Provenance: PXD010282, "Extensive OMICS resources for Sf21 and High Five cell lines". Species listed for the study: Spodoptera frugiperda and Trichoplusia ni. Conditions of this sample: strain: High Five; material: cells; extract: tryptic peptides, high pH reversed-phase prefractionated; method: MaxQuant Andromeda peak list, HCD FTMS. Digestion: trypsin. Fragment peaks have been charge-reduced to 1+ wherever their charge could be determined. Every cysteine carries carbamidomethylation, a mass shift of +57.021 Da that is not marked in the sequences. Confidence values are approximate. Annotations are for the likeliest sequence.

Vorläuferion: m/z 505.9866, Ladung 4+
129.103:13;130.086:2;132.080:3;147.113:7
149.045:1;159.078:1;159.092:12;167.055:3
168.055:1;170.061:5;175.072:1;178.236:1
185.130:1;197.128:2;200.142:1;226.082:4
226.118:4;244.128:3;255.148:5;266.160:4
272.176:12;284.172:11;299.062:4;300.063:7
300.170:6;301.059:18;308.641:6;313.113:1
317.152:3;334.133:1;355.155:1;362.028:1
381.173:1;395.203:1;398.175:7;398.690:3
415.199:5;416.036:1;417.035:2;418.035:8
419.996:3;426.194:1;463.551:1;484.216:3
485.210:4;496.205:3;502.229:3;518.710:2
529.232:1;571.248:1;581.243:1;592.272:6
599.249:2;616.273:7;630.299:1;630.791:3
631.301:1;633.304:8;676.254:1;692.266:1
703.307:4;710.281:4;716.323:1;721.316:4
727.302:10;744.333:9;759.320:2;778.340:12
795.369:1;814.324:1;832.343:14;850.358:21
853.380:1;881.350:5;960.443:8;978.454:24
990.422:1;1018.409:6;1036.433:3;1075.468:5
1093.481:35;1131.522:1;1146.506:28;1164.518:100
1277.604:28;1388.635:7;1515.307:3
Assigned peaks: -
Proposed peptide: none found